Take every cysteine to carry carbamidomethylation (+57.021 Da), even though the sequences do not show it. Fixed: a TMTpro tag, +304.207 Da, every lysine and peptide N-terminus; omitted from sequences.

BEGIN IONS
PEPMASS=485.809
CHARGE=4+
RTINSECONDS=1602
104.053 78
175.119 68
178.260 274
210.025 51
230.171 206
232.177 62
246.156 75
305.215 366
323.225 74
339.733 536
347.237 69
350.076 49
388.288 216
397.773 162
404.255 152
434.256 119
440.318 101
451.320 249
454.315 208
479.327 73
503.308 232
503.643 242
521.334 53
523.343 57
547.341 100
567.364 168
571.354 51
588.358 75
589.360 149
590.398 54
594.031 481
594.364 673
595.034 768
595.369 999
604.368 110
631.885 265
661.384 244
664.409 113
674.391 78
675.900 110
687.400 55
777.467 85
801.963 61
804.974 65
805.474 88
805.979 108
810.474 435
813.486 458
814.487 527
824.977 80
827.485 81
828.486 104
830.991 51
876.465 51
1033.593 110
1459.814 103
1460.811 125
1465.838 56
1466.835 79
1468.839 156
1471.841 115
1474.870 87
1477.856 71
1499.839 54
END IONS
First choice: GKLPEEARK
Conf.: very strong
Modified residues: only the fixed ones | Monoisotopic mass: 1939.2036 Da | Measured neutral mass: 1939.207 Da | Residues the ladder does not order: G1-K2, P4-E5, A7-R8
Assigned peaks:
cleaved tag	305.215
y_3^2	339.733
b_2^2	397.773
y_4^2	404.255
y_1	451.320
b_3^2	454.315
b_5^2	567.364
y_2-17	590.398
b_6^2	631.885
y_6	1033.593

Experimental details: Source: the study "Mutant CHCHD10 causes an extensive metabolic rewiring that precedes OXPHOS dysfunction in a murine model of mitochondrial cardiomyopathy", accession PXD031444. The sample is from Mus musculus. Sample details: material: heart. Cleavage enzyme: trypsin. Acquired on Orbitrap Fusion Lumos with HCD.